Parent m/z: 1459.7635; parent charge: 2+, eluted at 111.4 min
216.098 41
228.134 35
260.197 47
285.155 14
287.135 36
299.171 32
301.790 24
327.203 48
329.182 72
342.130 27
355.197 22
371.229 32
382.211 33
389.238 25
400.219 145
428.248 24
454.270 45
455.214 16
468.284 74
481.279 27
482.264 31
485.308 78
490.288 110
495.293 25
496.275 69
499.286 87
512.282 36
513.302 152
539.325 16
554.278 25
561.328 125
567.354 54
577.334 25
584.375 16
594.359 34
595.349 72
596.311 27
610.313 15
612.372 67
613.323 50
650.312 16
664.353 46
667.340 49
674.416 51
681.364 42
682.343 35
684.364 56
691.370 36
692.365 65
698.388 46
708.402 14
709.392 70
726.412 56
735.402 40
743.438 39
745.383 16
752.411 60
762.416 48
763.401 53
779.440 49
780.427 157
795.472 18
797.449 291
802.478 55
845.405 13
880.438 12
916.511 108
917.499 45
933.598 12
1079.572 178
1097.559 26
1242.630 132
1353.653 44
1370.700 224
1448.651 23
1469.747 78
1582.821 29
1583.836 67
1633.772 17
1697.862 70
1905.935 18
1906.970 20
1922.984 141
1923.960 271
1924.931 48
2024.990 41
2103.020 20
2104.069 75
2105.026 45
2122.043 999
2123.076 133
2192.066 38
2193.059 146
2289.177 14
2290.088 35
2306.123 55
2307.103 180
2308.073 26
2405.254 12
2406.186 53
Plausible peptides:
1) LATNLVNAPTPEDLVQYYNQLATELK (99%)
Modified residues: none
Molecular formula: C131H208N32O43
Precursor mass error: +1.8 ppm
Intensity explained: 67%
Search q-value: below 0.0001
Organism: Sordaria macrospora
Measured neutral mass: 2917.512 Da
Residues whose order the peaks leave open: L1-N4, P11-E12, L25-K26
Fragment assignments:
m/z 2122.043: y18
m/z 797.449: b8
m/z 1923.960: y16
m/z 1370.700: y11
m/z 1079.572: y9
m/z 780.427: b8-NH3
m/z 513.302: b5
m/z 400.219: b4
m/z 1242.630: y10
m/z 561.328: y5
m/z 490.288: y4
m/z 916.511: y8
m/z 485.308: a5
m/z 1469.747: y12
m/z 2104.069: y18-H2O
m/z 595.349: b6-NH3
m/z 329.182: int(TNL)
m/z 1697.862: y14
m/z 709.392: b7-NH3
m/z 496.275: b5-NH3
m/z 612.372: b6
m/z 726.412: b7
m/z 802.478: y7
m/z 2406.186: y21
m/z 674.416: y6
m/z 779.440: b8-H2O
m/z 327.203: int(NLV)
m/z 260.197: y2
m/z 2105.026: y18-NH3
m/z 1353.653: y11-NH3
m/z 216.098: int(TN)
m/z 2024.990: y17
m/z 287.135: int(ATN)
m/z 682.343: int(PEDLVQ)
m/z 228.134: int(NL)
m/z 2290.088: y20-NH3
m/z 594.359: b6-H2O
m/z 382.211: b4-H2O
m/z 371.229: y3-H2O
m/z 1582.821: y13
m/z 342.130: int(PED)
m/z 554.278: int(PEDLV)
m/z 495.293: b5-H2O
m/z 389.238: y3
m/z 428.248: int(TNLV)
m/z 1906.970: y16-NH3
m/z 1905.935: y16-H2O
m/z 455.214: int(PEDL)
m/z 584.375: a6
m/z 2289.177: y20-H2O
m/z 285.155: int(VNA)
m/z 708.402: b7-H2O

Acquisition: Sampled organism(s): Sordaria macrospora. Sample details: strain: R19027 (wild type); genotype: wild type; genome: PRJNA391581; material: mycelium; time: 7 days; medium: BMM liquid medium; method: trypsin digestion, pH 8. The peptides result from digestion with trypsin.